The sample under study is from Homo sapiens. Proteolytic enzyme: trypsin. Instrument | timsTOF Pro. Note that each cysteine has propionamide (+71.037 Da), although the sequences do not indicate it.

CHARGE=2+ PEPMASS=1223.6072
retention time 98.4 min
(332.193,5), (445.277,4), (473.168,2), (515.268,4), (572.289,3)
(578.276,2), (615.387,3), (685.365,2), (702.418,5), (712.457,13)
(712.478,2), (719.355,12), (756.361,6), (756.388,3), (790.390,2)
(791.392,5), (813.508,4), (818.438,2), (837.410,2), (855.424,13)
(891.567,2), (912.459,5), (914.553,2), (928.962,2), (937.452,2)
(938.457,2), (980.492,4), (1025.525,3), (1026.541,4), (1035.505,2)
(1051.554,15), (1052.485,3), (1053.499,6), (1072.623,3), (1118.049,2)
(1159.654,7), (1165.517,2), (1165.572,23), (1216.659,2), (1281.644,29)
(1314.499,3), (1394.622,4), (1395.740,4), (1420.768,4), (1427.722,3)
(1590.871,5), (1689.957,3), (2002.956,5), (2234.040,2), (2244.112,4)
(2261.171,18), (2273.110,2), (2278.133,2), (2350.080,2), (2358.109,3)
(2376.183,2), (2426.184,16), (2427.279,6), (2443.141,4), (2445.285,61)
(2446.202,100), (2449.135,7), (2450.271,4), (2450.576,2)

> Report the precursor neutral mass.
Taking the proton mass 1.00728 off the m/z and then multiplying by 2 gives 2445.200 Da.

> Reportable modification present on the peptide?
Modifications to report: none.

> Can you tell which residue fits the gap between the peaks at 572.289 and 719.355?
A gap of 147.066 fits phenylalanine (F), residue mass 147.068.

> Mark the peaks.
332.193 = y(3), 445.277 = y(4), 615.387 = y(6), 702.418 = y(7), 980.492 = y(9), 1281.644 = y(12), 2234.040 = y(20), 515.268 = b(4), 572.289 = b(5), 719.355 = b(6), 790.390 = b(7), 937.452 = b(8), 1052.485 = b(9), 1165.572 = b(10), 855.424 = y(16)-H2O++, 928.962 = y(17)-H2O++, 2446.202 = prec, 938.457 = b(8) isotope

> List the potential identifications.
VLCQGFAFDIPGFYDSGLLQGK
Probability correct: 99%

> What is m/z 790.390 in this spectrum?
The identity of the m/z 790.390 peak is b(7): the first 7 residues (VLCQGFA), charge 1+.

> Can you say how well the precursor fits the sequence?
Calc. m/z 1223.6092, error -1.6 ppm.